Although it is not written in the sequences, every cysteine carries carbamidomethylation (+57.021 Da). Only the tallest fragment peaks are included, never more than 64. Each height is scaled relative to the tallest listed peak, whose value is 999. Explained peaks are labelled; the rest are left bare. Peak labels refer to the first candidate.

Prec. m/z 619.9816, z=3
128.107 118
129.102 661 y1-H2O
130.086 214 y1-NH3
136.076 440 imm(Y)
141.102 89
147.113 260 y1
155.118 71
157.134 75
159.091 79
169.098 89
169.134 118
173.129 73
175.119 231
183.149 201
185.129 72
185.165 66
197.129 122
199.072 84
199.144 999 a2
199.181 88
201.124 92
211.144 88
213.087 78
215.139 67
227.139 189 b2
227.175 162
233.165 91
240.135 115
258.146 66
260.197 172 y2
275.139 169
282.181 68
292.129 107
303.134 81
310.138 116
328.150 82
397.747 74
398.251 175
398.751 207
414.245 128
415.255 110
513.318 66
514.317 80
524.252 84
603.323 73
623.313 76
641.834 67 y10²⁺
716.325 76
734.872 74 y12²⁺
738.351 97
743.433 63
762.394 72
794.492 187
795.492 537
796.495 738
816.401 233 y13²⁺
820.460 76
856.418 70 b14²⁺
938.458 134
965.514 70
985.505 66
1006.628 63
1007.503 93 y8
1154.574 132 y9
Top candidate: [+26.0157]-SIYGEKFEDENFILK
Estimated probability: 0.80
Runners-up: another sequence or form (prob. 0.20)

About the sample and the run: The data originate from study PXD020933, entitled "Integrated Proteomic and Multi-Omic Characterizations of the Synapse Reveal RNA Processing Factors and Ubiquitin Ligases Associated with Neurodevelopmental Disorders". The study covers Homo sapiens and Mus musculus. Sample conditions: strain: hiPSC-derived induced neurons; material: induced neurons; time: 3 weeks; extract: postsynaptic density fraction. enzyme=trypsin. Spectra were acquired by HCD fragmentation; the instrument was Q Exactive.